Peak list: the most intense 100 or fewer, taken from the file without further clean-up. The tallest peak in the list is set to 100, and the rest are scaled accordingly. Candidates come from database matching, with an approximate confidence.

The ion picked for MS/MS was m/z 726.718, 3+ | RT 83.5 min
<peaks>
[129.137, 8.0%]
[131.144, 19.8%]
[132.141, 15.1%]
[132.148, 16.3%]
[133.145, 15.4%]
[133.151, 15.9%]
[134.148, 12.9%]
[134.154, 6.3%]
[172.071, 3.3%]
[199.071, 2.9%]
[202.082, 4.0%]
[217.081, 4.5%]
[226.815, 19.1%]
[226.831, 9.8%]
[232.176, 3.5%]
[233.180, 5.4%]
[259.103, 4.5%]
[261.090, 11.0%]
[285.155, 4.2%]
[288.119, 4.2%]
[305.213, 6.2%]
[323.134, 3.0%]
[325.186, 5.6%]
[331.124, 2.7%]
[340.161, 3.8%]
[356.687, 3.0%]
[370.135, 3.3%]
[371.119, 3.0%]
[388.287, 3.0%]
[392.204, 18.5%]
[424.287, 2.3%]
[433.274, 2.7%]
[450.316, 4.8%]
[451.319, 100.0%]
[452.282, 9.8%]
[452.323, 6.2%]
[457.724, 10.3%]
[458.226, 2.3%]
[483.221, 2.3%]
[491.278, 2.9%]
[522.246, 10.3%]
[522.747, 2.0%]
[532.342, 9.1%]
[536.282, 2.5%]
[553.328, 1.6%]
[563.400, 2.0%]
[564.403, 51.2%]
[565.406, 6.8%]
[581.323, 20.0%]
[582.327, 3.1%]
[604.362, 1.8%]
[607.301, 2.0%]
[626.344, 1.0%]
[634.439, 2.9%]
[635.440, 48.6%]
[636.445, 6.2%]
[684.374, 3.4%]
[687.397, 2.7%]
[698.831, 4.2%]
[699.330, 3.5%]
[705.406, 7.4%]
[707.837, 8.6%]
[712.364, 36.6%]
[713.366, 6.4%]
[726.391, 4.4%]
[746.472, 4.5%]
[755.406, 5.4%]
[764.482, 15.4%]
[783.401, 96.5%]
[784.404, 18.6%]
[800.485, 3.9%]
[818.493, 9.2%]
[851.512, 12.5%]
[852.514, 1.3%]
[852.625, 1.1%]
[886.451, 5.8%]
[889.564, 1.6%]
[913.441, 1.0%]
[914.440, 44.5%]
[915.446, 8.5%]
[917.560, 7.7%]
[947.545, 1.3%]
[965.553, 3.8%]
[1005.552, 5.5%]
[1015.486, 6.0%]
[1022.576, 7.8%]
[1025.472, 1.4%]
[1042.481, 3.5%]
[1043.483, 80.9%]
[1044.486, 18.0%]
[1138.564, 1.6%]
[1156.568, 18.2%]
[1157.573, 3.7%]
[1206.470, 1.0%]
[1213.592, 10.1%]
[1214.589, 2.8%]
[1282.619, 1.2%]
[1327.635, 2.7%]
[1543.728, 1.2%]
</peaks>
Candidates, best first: {"(+304.21)-FEMAMELGNSEAIK(+304.21)": "high, 99%"}
PTMs: a TMTpro tag on the N-terminus and a TMTpro tag on K14
Monoisotopic mass: 2177.1358 Da
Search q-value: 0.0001
Annotation: y1 451.32 | y2 564.40 | y3 635.44 | y4 764.48 | y5 851.51 | y6 965.55 | y7 1022.58 | b1 452.28 | b2 581.32 | b3 712.36 | b4 783.40 | b5 914.44 | b6 1043.48 | b7 1156.57 | b8 1213.59 | b9 1327.64 | y4-H2O 746.47 | y6-H2O 947.55 | y7-NH3 1005.55 | b6-H2O 1025.47 | b7-H2O 1138.56 | a1 424.29 | a2 553.33 | a3 684.37 | a4 755.41 | a5 886.45 | a6 1015.49 | internal GN 172.07 | internal SE-H2O 199.07 | internal NS 202.08 | internal SE 217.08 | internal GNS 259.10 | internal EM 261.09 | internal LGN 285.16 | internal SEA 288.12 | internal NSE 331.12 | cleaved tag 305.21 | reporter 129.14 | reporter 131.14 | reporter 132.14 | reporter 132.15 | reporter 133.15 | reporter 133.15 | reporter 134.15 | reporter 134.15 | y1 M+1 452.32 | y2 M+1 565.41 | b2 M+1 582.33 | y3 M+1 636.45 | b3 M+1 713.37 | b4 M+1 784.40 | y5 M+1 852.51 | b5 M+1 915.45 | b6 M+1 1044.49 | b7 M+1 1157.57 | b8 M+1 1214.59

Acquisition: Digestion of the proteins employed trypsin. The peptides were measured on Orbitrap Fusion Lumos.